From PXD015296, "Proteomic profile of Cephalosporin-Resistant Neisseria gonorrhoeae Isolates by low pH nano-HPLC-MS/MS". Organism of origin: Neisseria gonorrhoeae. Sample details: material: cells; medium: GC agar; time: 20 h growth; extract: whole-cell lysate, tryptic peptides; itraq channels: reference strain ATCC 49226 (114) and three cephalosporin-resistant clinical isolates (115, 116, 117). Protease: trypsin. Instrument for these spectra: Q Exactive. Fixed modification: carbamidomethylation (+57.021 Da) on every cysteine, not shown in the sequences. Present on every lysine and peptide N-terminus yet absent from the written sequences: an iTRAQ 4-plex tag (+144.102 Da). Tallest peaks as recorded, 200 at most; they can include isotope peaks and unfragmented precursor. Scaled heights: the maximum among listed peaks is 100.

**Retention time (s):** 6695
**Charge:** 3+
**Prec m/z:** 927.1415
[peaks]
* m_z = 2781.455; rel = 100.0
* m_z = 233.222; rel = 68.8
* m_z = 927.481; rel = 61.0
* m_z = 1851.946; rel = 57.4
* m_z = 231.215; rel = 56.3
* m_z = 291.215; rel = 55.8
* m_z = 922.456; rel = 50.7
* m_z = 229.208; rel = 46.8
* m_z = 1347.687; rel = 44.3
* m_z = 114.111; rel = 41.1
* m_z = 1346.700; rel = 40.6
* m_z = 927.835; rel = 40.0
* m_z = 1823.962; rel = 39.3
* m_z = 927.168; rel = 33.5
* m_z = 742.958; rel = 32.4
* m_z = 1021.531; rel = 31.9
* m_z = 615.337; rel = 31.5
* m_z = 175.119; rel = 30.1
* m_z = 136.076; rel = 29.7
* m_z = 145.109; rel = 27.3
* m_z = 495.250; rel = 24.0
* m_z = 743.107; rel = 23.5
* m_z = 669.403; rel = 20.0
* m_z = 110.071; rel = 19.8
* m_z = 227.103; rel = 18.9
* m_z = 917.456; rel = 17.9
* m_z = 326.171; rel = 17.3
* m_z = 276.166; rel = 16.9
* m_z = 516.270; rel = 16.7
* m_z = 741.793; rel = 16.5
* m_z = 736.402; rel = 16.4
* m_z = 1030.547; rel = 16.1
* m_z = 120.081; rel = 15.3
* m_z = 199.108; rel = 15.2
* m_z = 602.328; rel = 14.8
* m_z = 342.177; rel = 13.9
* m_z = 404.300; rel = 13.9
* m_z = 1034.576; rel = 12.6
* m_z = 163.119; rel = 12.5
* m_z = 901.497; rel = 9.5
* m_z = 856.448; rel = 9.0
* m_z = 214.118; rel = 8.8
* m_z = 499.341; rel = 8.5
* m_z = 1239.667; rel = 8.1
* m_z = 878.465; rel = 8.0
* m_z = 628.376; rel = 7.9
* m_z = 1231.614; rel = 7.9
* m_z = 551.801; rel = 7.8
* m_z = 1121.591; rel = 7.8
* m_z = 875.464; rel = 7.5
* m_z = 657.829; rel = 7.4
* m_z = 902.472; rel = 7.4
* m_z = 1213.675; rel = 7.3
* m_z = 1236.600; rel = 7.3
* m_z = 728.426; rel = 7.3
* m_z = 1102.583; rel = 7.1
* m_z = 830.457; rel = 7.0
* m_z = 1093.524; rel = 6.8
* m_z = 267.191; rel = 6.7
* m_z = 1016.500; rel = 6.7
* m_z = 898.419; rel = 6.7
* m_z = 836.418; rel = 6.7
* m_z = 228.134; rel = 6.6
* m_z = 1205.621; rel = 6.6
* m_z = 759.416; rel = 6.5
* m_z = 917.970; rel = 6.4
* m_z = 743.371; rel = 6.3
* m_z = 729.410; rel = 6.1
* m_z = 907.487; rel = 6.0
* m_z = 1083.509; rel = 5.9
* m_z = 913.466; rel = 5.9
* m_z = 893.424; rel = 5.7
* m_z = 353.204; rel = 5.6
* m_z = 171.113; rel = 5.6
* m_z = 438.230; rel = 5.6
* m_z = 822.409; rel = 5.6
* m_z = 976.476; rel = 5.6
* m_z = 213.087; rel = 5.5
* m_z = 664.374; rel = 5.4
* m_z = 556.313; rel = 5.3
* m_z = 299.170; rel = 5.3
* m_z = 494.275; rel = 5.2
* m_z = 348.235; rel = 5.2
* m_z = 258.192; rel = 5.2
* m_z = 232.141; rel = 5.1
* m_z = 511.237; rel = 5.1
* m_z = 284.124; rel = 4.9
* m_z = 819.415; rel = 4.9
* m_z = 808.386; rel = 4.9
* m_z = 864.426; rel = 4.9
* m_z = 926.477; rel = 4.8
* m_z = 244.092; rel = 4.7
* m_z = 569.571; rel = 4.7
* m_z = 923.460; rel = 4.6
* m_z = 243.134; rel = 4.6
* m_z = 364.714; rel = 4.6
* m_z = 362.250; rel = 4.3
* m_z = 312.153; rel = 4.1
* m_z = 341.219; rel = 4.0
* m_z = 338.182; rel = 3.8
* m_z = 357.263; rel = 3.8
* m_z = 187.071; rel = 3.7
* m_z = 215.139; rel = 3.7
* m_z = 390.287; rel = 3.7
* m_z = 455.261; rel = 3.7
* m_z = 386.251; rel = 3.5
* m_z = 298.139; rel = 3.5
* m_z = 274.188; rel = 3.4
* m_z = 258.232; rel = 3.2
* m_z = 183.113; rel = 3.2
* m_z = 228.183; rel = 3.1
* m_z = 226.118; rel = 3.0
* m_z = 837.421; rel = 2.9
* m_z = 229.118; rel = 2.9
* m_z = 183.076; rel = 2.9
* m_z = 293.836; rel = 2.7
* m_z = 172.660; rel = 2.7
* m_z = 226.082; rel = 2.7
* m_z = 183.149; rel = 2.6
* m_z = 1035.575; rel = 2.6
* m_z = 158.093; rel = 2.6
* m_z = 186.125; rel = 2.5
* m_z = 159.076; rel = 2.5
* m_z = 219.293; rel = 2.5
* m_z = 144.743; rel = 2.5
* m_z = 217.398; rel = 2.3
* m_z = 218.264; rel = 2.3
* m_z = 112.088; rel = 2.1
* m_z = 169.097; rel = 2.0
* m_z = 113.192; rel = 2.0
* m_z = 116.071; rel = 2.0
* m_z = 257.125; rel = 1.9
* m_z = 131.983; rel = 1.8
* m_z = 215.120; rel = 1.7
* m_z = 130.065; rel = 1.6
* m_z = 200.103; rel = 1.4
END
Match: AHYVLM[Oxidation]NIETTPEVVGELETAFR (prob. 99%)
Chemical formula: C121[13C]3H195N30[15N]O39S; Precursor error: +0.2 ppm; Matched intensity: 28%; Cleavages seen: 14 of 22; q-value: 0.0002; Species: Neisseria gonorrhoeae; Neutral mass: 2778.403 Da
Fragment annotation:
| m/z | ion |
|---|---|
| 110.071 | imm(H) |
| 112.088 | imm(R-NH3) |
| 114.111 | tag reporter |
| 120.081 | imm(F) |
| 136.076 | imm(Y) |
| 145.109 | cleaved tag |
| 158.093 | y1-NH3 |
| 175.119 | y1 |
| 299.170 | b4-H2O++ |
| 326.171 | internal PEV |
| 353.204 | b2 |
| 364.714 | b5++ |
| 438.230 | b6++ |
| 494.275 | y4 |
| 495.250 | b7++ |
| 516.270 | b3 |
| 551.801 | b8++ |
| 615.337 | b4 |
| 657.829 | b10-H2O++ |
| 728.426 | b5 |
| 736.402 | y6 |
| 875.464 | b6 |
| 922.456 | y8 |
| 923.460 | y8 13C |
| 1021.531 | y9 |
| 1102.583 | b8 |
| 1231.614 | b9 |
| 1346.700 | y12 |
Apparently also in the isolation window: ILQEMAAAETEMLAVHEVPQGVLR (3+, m/z 927.17): b4 628.376, y6 669.403, b5 759.416, b6 830.457, b7 901.497, y9 1034.576